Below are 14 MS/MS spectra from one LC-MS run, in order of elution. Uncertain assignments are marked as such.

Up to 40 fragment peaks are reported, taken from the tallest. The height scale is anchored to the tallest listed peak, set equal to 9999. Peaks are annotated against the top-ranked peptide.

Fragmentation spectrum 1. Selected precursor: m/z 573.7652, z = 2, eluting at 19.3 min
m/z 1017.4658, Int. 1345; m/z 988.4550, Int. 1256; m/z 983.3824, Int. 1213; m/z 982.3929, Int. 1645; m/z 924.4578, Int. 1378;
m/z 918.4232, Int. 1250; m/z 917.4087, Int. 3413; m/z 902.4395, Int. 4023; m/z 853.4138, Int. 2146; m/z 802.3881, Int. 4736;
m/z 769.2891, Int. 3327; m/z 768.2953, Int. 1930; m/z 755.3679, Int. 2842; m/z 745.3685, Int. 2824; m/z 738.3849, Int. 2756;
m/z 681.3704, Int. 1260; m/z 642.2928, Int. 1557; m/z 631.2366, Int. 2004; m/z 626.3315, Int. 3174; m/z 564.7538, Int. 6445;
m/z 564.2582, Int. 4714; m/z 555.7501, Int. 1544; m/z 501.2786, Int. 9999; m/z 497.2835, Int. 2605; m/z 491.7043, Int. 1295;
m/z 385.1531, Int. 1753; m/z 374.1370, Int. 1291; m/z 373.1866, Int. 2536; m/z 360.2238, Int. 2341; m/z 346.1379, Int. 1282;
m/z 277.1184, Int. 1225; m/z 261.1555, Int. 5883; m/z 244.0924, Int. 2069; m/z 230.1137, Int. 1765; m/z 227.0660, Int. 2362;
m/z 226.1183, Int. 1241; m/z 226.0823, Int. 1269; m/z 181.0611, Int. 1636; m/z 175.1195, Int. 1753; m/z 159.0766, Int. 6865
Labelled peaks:
- 564.7538: precursor-NH3²⁺
- 261.1555: y2
- 564.2582: precursor-H2O²⁺
- 902.4395: y7
- 626.3315: y5
- 755.3679: y6
- 497.2835: y4
- 227.0660: b2-NH3
- 360.2238: y3
- 244.0924: b2
- 631.2366: b5-H2O
- 768.2953: b6-H2O
- 982.3929: b8-NH3
- 1017.4658: y8
- 491.7043: b8-NH3²⁺
- 374.1370: b3-NH3
- 226.0823: b2-H2O
- 277.1184: FE internal
Shortlist:
1. QDFEEHVNK via the M+1 peak - firm
PTMs: none | Backbone bonds with an ion: 7 of 8 | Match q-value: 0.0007 | Taxon: Aquifex aeolicus

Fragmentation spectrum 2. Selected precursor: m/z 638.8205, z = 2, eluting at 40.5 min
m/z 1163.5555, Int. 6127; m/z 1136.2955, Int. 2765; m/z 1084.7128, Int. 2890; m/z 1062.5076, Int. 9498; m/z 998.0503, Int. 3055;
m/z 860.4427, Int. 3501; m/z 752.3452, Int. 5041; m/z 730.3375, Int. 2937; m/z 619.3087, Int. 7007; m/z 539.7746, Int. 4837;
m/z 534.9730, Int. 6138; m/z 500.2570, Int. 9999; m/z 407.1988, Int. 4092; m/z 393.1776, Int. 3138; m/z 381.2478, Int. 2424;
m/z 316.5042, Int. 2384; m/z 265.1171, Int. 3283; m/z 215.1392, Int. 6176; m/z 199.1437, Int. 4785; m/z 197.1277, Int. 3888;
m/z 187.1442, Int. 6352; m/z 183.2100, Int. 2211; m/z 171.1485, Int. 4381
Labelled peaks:
- 1062.5076: y10
- 619.3087: y6
- 187.1442: a2
- 215.1392: b2
- 1163.5555: y11
- 197.1277: b2-H2O
- 860.4427: y8
- 730.3375: y7-NH3
Shortlist:
1. ITSDLQSEANAK - good
PTMs: none | Backbone bonds with an ion: 4 of 11 | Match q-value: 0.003 | Taxon: Aquifex aeolicus

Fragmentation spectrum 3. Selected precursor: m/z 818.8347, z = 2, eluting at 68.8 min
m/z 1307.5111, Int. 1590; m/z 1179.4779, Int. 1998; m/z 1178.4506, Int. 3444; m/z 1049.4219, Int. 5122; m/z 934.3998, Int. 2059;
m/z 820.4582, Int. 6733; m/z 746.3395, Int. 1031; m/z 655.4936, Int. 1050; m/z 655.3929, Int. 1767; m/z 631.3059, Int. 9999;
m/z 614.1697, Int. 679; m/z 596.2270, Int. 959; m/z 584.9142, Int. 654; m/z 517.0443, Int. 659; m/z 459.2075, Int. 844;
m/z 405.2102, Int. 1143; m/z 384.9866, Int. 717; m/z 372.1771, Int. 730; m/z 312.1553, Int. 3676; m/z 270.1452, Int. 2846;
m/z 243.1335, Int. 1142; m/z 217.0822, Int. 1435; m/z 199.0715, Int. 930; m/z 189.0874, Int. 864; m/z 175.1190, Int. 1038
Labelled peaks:
- 631.3059: y5
- 1049.4219: y9
- 312.1553: b3-H2O
- 1178.4506: y10
- 934.3998: y8
- 1307.5111: y11
- 217.0822: b2
- 405.2102: y3
- 243.1335: LE internal
- 175.1190: y1
- 746.3395: y6
- 199.0715: b2-H2O
- 189.0874: a2
- 459.2075: b4
- 372.1771: LEE internal
Shortlist:
1. DTLEEN[+0.9840]GMDPETER - firm
PTMs: deamidation on N6 | Backbone bonds with an ion: 9 of 13 | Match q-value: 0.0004 | Taxon: Aquifex aeolicus

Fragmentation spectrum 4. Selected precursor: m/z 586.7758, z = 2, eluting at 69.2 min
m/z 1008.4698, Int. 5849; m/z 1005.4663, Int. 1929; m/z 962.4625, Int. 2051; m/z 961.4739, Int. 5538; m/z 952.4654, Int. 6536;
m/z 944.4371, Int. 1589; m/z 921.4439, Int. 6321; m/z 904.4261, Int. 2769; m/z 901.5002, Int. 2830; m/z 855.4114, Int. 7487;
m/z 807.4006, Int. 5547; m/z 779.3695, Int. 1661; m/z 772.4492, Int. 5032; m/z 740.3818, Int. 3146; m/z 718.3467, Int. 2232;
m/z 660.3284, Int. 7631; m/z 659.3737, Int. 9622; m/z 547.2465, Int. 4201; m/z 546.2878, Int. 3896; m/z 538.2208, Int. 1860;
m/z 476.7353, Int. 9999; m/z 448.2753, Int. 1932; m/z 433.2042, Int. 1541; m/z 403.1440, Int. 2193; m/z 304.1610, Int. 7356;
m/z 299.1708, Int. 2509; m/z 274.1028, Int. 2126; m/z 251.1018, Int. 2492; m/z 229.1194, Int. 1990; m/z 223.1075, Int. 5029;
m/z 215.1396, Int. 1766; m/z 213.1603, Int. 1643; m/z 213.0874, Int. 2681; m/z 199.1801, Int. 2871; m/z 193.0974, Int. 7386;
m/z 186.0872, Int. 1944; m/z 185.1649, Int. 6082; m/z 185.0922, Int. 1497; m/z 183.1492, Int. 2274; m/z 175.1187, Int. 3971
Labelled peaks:
- 660.3284: y5
- 304.1610: y2
- 921.4439: y7
- 1008.4698: y8
- 807.4006: y6
- 223.1075: a2
- 547.2465: y4
- 175.1187: y1
- 904.4261: y7-NH3
- 251.1018: b2
Shortlist:
1. YSNFLQDER via the M+1 peak - firm
PTMs: none | Backbone bonds with an ion: 7 of 8 | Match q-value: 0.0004 | Taxon: Aquifex aeolicus

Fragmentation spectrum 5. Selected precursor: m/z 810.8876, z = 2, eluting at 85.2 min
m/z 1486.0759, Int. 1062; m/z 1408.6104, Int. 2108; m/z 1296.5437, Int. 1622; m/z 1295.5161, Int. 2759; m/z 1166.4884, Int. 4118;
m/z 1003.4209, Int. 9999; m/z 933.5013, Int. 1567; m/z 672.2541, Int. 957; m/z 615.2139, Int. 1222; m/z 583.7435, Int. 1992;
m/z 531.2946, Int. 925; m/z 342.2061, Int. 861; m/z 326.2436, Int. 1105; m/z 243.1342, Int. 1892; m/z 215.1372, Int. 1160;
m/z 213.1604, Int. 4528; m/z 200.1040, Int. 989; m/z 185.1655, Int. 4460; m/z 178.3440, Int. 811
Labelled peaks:
- 1003.4209: y8
- 213.1604: b2
- 185.1655: a2
- 1166.4884: y9
- 1295.5161: y10
- 1408.6104: y11
- 583.7435: y9²⁺
- 243.1342: IE internal
- 215.1372: IE-CO internal
- 326.2436: b3
Shortlist:
1. LVIEYPNEEEEEK - good
PTMs: none | Backbone bonds with an ion: 4 of 12 | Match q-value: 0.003 | Taxon: Aquifex aeolicus

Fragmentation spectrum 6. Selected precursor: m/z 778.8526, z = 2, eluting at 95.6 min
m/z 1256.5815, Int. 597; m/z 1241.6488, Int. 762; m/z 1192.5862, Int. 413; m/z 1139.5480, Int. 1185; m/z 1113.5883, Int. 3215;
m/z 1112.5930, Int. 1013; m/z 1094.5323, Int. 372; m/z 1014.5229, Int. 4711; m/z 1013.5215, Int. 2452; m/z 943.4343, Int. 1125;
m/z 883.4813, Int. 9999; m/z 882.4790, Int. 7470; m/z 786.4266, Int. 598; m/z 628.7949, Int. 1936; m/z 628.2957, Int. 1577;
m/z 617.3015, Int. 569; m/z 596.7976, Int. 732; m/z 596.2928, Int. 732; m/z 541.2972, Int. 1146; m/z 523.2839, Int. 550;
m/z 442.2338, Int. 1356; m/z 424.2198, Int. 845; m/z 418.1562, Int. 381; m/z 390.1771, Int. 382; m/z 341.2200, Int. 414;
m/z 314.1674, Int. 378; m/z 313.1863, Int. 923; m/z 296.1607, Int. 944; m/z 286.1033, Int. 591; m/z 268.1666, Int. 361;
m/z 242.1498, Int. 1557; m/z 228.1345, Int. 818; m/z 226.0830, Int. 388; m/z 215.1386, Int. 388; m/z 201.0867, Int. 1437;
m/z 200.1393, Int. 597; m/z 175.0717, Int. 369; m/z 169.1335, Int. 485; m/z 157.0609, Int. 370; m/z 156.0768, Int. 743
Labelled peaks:
- 1139.5480: y9
- 943.4343: y7
- 156.0768: y1
- 286.1033: b3-H2O
- 617.3015: y5
- 390.1771: y3
- 418.1562: b4
- 157.0609: b2-H2O
- 175.0717: b2
Shortlist:
1. SSENPVYYVQYAH - good
PTMs: none | Backbone bonds with an ion: 6 of 12 | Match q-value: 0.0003 | Taxon: Aquifex aeolicus

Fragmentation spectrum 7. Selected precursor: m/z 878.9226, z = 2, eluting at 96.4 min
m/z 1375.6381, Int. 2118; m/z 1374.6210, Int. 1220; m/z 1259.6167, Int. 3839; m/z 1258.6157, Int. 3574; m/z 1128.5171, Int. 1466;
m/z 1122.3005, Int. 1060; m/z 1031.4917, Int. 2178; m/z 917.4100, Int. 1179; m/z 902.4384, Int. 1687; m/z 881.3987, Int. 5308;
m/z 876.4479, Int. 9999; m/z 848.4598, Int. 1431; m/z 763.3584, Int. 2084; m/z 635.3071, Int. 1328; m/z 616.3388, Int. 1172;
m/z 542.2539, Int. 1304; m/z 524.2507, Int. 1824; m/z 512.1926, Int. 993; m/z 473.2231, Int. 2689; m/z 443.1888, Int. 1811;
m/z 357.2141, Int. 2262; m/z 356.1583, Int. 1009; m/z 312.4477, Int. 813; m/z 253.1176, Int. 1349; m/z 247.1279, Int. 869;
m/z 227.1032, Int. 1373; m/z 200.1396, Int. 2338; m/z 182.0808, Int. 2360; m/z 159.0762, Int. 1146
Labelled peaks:
- 876.4479: b8
- 881.3987: y9
- 182.0808: y1
- 357.2141: b3
- 763.3584: b7
- 443.1888: PSGNS internal
- 253.1176: y2
- 635.3071: b5
- 542.2539: PSGNSV internal
- 356.1583: PSGN internal
Shortlist:
1. KEVYDGAIPSGNSVSAY - good
PTMs: none | Backbone bonds with an ion: 6 of 16 | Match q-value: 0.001 | Taxon: Aquifex aeolicus

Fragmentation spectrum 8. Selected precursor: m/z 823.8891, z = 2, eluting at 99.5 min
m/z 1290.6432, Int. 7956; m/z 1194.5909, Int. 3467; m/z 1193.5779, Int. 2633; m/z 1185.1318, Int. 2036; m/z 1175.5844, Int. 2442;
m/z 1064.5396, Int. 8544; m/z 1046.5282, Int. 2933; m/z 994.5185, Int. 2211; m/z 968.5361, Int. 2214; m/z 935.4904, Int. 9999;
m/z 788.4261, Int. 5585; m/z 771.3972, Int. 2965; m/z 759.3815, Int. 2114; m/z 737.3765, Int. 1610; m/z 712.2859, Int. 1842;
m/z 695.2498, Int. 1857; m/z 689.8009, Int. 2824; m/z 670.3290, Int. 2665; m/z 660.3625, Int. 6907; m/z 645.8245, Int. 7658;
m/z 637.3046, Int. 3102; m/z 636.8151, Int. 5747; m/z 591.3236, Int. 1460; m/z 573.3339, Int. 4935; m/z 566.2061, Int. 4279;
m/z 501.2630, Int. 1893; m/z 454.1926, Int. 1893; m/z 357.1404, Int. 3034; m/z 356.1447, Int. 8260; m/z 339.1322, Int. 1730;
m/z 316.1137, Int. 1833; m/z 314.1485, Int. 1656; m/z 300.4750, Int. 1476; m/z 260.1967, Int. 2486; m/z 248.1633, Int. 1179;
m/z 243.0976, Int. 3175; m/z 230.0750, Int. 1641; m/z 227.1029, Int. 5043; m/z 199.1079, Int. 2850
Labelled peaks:
- 935.4904: y8
- 1064.5396: y9
- 356.1447: PEE internal
- 1290.6432: y11
- 645.8245: y11²⁺
- 660.3625: y6
- 636.8151: y11-H2O²⁺
- 788.4261: y7
- 227.1029: PE internal
- 573.3339: y5
- 566.2061: b5-NH3
- 1194.5909: y10+i
- 243.0976: b2
- 637.3046: y11-NH3²⁺
- 357.1404: b3
- 771.3972: y7-NH3
- 1046.5282: y9-H2O
- 199.1079: PE-CO internal
- 1193.5779: y10
- 260.1967: y2
- 1175.5844: y10-H2O
- 454.1926: b4
- 695.2498: b6-NH3
- 712.2859: b6
- 339.1322: b3-H2O
- 314.1485: GQQ internal
- 230.0750: DN internal
Shortlist:
1. [+27.9949]-VDNPEEFQSGQQLK - good
PTMs: formylation on the N-terminus | Backbone bonds with an ion: 9 of 13 | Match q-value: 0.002 | Taxon: Aquifex aeolicus

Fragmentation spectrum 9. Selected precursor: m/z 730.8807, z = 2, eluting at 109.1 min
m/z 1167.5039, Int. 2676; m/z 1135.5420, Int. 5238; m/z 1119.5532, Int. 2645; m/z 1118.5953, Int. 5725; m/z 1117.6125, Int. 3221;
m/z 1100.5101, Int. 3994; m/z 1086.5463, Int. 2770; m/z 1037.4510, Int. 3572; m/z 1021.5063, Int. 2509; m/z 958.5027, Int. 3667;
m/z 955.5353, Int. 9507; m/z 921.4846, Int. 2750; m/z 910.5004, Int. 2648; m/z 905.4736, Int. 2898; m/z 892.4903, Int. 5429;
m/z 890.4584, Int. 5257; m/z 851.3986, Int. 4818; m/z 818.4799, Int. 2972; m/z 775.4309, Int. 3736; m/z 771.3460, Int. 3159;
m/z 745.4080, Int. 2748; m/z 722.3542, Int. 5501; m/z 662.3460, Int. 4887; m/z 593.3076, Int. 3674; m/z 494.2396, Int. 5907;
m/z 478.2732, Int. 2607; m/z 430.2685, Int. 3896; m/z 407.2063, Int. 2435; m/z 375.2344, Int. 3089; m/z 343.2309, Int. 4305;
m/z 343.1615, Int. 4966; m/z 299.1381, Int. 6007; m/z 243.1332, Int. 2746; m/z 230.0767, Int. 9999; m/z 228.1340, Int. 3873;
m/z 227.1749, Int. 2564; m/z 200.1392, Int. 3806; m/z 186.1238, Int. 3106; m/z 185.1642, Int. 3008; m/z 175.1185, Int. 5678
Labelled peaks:
- 230.0767: b2
- 955.5353: y8
- 1118.5953: y9
- 722.3542: precursor-NH3²⁺
- 343.1615: b3
- 343.2309: y3
- 1100.5101: b9-H2O
- 430.2685: y4
- 771.3460: b6
- 818.4799: y7
- 478.2732: y8²⁺
Shortlist:
1. NN[+0.9840]LYHQIFSPVK - tentative
2. N[+0.9840]NLYHQIFSPVK - tentative
Taxon: Aquifex aeolicus

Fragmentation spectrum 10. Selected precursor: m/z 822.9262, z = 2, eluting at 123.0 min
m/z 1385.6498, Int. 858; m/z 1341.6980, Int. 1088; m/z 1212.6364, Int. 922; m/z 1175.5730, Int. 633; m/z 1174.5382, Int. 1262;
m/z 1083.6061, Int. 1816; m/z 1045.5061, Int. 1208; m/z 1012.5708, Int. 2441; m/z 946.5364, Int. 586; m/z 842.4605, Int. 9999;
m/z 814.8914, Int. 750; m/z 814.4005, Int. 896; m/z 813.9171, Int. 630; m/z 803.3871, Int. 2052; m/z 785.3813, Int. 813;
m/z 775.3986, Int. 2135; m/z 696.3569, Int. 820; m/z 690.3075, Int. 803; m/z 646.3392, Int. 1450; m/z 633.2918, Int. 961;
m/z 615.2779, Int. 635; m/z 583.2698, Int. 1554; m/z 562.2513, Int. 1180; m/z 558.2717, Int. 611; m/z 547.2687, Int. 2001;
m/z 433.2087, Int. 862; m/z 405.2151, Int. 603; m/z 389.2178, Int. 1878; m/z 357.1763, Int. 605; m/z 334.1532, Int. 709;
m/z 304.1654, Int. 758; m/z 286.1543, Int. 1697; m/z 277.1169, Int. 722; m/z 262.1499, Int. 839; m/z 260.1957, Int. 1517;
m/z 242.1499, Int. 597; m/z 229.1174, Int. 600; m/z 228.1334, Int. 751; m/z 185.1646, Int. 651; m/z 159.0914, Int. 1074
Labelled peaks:
- 842.4605: y8
- 1012.5708: y10
- 775.3986: a7
- 803.3871: b7
- 547.2687: y5
- 1083.6061: y11
- 286.1543: b2-H2O
- 583.2698: PVVGDD internal
- 260.1957: y2
- 646.3392: y6
- 562.2513: b4
- 1341.6980: y13
- 633.2918: b5
- 1212.6364: y12
- 814.4005: precursor-NH3²⁺
- 433.2087: b3
- 1385.6498: b13
- 785.3813: b7-H2O
- 690.3075: b6
- 304.1654: b2
- 277.1169: FE internal
- 615.2779: b5-H2O
- 813.9171: precursor-H2O²⁺
- 405.2151: a3
- 229.1174: DI internal
- 242.1499: AGI internal
Shortlist:
1. [+27.9949]-KFEEAGIPVVGDDIK - good
PTMs: formylation on the N-terminus | Backbone bonds with an ion: 9 of 14 | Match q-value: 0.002 | Taxon: Aquifex aeolicus

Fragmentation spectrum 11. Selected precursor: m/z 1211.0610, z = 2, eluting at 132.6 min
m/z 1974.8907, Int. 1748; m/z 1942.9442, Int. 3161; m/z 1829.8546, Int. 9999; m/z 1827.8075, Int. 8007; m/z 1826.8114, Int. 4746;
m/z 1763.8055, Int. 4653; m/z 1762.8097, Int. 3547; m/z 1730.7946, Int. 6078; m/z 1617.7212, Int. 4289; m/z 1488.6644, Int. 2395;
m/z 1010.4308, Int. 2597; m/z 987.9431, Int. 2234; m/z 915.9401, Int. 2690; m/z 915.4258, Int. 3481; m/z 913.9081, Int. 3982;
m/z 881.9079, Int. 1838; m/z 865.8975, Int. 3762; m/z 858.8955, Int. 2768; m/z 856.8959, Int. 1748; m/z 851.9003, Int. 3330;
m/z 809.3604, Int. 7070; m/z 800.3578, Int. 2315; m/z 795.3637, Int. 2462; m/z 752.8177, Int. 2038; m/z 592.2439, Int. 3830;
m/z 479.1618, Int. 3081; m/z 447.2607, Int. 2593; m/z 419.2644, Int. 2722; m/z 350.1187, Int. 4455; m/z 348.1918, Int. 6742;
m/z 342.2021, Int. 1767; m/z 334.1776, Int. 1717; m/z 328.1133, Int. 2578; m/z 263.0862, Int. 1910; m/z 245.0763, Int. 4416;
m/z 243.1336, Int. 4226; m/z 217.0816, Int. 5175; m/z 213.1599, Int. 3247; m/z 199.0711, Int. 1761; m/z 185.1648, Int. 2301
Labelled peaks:
- 1827.8075: y16
- 348.1918: b3
- 1763.8055: y16-CH4SO
- 865.8975: y15²⁺
- 1010.4308: y8
- 447.2607: b4
- 1488.6644: y12
- 987.9431: y17²⁺
- 1974.8907: y17
Shortlist:
1. LAYVFPGQGSQ[+0.9840]YVGM[+15.9949]GYEFYK - tentative
2. LAYVFPGQ[+0.9840]GSQYVGM[+15.9949]GYEFYK - speculative

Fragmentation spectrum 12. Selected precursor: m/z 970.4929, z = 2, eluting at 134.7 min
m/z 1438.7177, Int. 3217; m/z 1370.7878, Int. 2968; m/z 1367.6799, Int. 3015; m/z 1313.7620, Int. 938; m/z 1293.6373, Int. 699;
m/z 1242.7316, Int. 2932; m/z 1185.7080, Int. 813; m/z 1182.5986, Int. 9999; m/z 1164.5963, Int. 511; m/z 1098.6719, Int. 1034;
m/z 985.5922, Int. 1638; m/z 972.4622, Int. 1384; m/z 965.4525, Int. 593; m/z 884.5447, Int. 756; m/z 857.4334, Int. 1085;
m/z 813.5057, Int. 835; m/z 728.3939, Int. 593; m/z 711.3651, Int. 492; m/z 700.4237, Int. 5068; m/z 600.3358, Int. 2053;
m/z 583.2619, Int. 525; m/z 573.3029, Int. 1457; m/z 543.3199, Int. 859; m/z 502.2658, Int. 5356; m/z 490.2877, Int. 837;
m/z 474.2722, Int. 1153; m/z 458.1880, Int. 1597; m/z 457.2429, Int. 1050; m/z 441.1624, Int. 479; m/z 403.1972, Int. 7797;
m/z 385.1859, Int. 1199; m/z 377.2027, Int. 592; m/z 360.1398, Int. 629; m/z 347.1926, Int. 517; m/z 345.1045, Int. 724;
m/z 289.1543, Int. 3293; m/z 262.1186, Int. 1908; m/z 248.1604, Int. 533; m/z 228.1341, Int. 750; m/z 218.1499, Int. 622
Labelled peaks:
- 1182.5986: y11
- 403.1972: b3
- 502.2658: b4
- 289.1543: b2
- 1438.7177: y14
- 1367.6799: y13
- 600.3358: y6
- 262.1186: FN internal
- 573.3029: b5
- 972.4622: y9
- 385.1859: b3-H2O
- 474.2722: a4
- 857.4334: y8
- 228.1341: VAG internal
- 1293.6373: y12-NH3
- 218.1499: y2
- 728.3939: y7
- 347.1926: y3
- 1164.5963: y11-H2O
- 711.3651: y7-NH3
Shortlist:
1. [+27.9949]-IFNVAGQPIDEQGPVEAK - good
PTMs: formylation on the N-terminus | Backbone bonds with an ion: 11 of 17 | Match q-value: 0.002 | Taxon: Aquifex aeolicus

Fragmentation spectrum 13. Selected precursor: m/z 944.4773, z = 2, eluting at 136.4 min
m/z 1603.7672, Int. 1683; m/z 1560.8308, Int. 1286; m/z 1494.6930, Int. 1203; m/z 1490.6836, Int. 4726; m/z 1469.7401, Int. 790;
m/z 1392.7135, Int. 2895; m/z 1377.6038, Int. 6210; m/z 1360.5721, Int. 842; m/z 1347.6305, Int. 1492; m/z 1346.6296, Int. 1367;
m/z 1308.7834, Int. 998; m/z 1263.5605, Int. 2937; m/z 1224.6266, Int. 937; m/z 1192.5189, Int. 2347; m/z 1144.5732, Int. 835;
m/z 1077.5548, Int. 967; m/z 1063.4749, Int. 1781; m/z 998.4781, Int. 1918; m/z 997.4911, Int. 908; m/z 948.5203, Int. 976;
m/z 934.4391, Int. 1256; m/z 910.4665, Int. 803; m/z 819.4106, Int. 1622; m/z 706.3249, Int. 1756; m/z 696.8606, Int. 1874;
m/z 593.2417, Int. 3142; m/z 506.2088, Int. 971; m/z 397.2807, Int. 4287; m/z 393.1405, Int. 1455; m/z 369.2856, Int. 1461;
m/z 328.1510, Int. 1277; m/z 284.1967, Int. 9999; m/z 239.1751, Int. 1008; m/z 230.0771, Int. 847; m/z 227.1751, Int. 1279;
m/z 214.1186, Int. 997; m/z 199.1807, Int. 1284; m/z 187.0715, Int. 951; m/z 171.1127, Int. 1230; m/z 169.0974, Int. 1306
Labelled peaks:
- 1392.7135: y13
- 696.8606: y13²⁺
- 328.1510: b3
- 171.1127: a2
- 948.5203: y9
- 1077.5548: y10
- 1224.6266: y11
Shortlist:
1. [+27.9949]-LGEPAPAFEAQTTFGPVK - speculative

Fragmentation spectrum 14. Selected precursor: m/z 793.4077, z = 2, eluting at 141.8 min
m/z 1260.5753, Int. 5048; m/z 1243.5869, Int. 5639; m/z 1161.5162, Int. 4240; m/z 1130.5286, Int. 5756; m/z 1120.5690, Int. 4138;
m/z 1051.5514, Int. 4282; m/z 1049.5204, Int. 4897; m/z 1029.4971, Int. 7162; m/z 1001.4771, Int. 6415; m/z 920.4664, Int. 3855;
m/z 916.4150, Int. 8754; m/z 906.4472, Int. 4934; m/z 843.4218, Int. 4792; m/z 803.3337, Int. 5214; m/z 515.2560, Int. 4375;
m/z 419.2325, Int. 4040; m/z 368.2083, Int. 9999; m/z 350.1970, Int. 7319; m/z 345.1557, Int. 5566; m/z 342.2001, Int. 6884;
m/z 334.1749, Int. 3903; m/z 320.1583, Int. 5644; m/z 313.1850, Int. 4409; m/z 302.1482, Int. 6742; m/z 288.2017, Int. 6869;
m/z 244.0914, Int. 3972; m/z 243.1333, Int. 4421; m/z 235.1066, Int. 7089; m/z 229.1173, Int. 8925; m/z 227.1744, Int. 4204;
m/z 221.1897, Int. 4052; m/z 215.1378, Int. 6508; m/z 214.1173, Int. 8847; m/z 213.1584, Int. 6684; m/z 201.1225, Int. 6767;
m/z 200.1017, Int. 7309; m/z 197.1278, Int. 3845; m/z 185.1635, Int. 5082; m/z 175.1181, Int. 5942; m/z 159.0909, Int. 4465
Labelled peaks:
- 229.1173: b2
- 342.2001: b3
- 201.1225: a2
- 1001.4771: y8
- 175.1181: y1
- 1130.5286: y9
- 1243.5869: y10
- 843.4218: y6
- 419.2325: y3
Shortlist:
1. DILLESAYFNPFR via the M+1 peak - firm
PTMs: none | Backbone bonds with an ion: 7 of 12 | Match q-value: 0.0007 | Taxon: Aquifex aeolicus

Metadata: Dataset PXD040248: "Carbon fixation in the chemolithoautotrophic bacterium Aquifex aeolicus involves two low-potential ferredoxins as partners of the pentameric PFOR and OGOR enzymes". The material is from Aquifex aeolicus. Conditions of this sample: strain: VF5; material: cells; medium: SME mineral medium with thiosulfate under H2/CO2; time: late exponential phase; extract: total protein extract (5% SDS), S-Trap digestion. The digest was prepared with trypsin. Instrument = Q Exactive; fragmentation = HCD.